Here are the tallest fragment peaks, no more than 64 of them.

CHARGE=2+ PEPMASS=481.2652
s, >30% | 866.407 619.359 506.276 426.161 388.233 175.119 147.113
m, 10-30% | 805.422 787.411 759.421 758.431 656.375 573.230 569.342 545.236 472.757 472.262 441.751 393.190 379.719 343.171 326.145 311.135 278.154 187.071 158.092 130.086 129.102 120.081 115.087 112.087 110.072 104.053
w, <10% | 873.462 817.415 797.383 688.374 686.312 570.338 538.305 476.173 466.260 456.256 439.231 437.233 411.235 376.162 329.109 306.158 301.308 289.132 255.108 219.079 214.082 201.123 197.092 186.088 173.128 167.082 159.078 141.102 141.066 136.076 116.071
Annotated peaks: y1 +R (175.119), y2 +M (306.158), y3 +S (393.190), y4 +I (506.276), y5 +I (619.359), y6^2 +R (388.233), b2 +AD (187.071), b3 +R (343.171), b4 +I (456.256), b5 +I (569.342), b6 +S (656.375), b7 +M (787.411), y1-NH3 (158.092), y2-NH3 (289.132), y3-NH3 (376.162), y6-NH3 (758.431), y6-NH3^2 (379.719), y7-NH3 (873.462), y7-NH3^2 (437.233), b3-NH3 (326.145), b4-NH3 (439.231), a2 (159.078), a7 (759.421), parent-H2O^2 (472.262), parent-NH3^2 (472.757), internal IS-CO (173.128), internal IS (201.123), internal SM (219.079), imm. M (104.053), imm. R-NH3 (112.087)
Plausible peptides: {"ADRIISMR": "99%"}
Mods: none; Formula: C39H72N14O12S; Error: -1.7 ppm; Share of listed intensity explained: 57%; Cleavages seen: 6 of 7; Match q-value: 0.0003; From protein: Aspartate aminotransferase, mitochondrial (Got2, P05202); Location: 348-355; Taxon: Mus musculus; Precursor neutral mass: 960.516 Da; Cleavage: one end was not made by the enzyme; Order taken from the database: A1-D2

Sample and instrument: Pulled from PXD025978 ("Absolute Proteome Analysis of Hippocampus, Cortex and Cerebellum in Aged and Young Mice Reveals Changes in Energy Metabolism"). The origin of the sample is Mus musculus. Sample conditions: strain: C57BL/10J; extract: SDS lysate, MED FASP LysC and trypsin digest. Protein digestion was performed with trypsin. The spectra come from Q Exactive HF, and fragmentation was by HCD.